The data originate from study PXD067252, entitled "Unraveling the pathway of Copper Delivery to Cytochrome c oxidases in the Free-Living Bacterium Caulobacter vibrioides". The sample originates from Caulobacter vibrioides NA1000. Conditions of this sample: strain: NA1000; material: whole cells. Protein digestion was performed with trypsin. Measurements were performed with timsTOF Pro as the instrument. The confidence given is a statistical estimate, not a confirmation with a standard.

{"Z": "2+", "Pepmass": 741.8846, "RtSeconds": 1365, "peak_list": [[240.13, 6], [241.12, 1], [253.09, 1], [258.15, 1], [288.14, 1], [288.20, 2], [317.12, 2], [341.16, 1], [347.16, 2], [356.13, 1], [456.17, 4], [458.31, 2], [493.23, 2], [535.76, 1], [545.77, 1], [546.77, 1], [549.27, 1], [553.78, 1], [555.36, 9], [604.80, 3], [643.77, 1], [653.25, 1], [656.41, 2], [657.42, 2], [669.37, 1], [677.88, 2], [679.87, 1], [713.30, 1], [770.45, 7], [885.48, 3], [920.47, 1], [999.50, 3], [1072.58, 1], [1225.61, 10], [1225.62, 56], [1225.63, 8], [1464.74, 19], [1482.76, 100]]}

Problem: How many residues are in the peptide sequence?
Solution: Residue count: 13.

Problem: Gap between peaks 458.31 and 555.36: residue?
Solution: The two peaks differ by 97.05; this matches proline (P), residue mass 97.05.

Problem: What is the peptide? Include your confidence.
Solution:
  EKPENDNTPGILR (99%)

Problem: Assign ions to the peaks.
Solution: y2 = 288.20, y4 = 458.31, y5 = 555.36, y6 = 656.41, y7 = 770.45, y8 = 885.48, y11 = 1225.62, b2 = 258.15, b6 = 713.30, y11-NH3 2+ = 604.80, b2-H2O = 240.13, b2-NH3 = 241.12, p = 1482.76, int PEND = 456.17

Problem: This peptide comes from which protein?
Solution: Lysozyme inhibitor LprI-like N-terminal domain-containing protein (CCNA_03089, A0A0H3CBD6), residues 39 to 51.

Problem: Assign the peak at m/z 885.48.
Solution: Identity of m/z 885.48: y8 - the last 8 residues (DNTPGILR), charge 1+.

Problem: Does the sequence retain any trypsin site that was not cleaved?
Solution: None.

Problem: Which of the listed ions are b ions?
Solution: b2 and b6.